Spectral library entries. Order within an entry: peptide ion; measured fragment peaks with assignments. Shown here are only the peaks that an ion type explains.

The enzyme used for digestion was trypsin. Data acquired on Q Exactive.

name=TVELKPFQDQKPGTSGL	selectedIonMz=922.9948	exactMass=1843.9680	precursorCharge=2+
mz|height|Annotation
120.081|48|Imm-F
155.081|71|internal-PG
171.112|43|y2-H2O
173.128|683|a2
183.113|43|b2-H2O
201.123|824|b2
215.139|91|internal-EL-CO
217.134|91|internal-PF-CO
225.124|29|internal-EL-H2O
229.117|44|internal-VE
238.118|34|internal-PGT-H2O
242.186|228|internal-LK
243.133|61|internal-EL
244.093|110|internal-QD
245.128|92|internal-PF
256.129|99|internal-PGT
257.161|31|internal-QK
302.170|27|a3
312.155|66|b3-H2O
330.166|1000|b3
343.161|113|internal-PGTS
373.187|201|internal-PFQ
391.159|29|internal-FQD
400.183|27|internal-PGTSG
415.254|50|a4
443.251|115|b4
488.214|251|internal-PFQD
500.249|41|internal-QDQK
513.267|85|y6-H2O
519.219|26|internal-FQDQ
531.277|624|y6
616.272|185|internal-PFQDQ
637.825|29|y12++
659.372|140|y7
701.869|54|y13++
744.367|374|internal-PFQDQK
769.426|43|y8-H2O
770.407|81|y8-NH3
787.433|86|y8
872.469|50|y16++
902.461|47|y9
1013.493|26|y10-NH3
1256.623|35|y12-H2O
1257.609|41|y12-NH3
1274.638|249|y12
1314.703|25|b11
P(correct): 0.99

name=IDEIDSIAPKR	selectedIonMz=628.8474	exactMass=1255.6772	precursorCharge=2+
mz|height|Annotation
141.102|66|internal-AP-CO
157.133|93|internal-IA-CO
158.093|39|y1-NH3
169.097|112|internal-AP
175.119|542|y1
185.055|36|internal-DS-H2O
185.128|50|internal-IA
201.123|368|a2
203.066|32|internal-DS
211.108|32|b2-H2O
215.139|182|internal-EI-CO
217.082|116|internal-DE-CO
225.124|77|internal-EI-H2O
226.155|198|internal-PK
227.066|34|internal-DE-H2O
229.118|903|b2
243.132|51|internal-EI
245.077|409|internal-DE
298.139|76|internal-IDS-H2O
316.150|73|internal-IDS
330.166|89|a3
340.151|107|b3-H2O
358.161|595|b3
383.240|232|y3-NH3
400.267|382|y3
450.271|31|y8++
471.304|530|y4
473.186|61|internal-DEID
584.389|182|y5
671.420|807|y6
768.440|56|y7-H2O
769.427|78|y7-NH3
786.447|1000|y7
899.531|294|y8
1010.564|55|y9-H2O
1011.553|33|y9-NH3
1028.573|184|y9
1143.600|250|y10
P(correct): 0.99

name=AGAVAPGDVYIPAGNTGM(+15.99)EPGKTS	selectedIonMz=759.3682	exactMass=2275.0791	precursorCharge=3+
mz|height|Annotation
129.066|193|b2
136.076|966|Imm-Y
189.087|98|y2-H2O
200.103|754|b3
207.097|174|y2
226.119|313|internal-APG
228.134|274|internal-GAV
270.109|1000|internal-PGD
271.176|365|a4
283.176|719|internal-PGK
299.171|393|b4
325.186|169|internal-VAPG
340.160|191|internal-PAGN
341.144|159|internal-APGD
369.178|532|internal-PGDV
384.226|178|internal-PGKT
412.220|85|internal-EPGK
441.212|95|internal-PAGNT
471.255|77|y5-H2O
489.267|731|y5
532.240|611|internal-PGDVY
600.298|129|y6-H2O
631.787|122|y13++
639.304|125|b8
738.378|233|b9
822.369|127|y8
901.442|197|b10
923.423|85|y9
1094.482|131|y11
1165.515|77|y12
1198.567|324|y13-CH4SO
1245.544|99|y13-NH3
1262.567|332|y13
P(correct): 0.99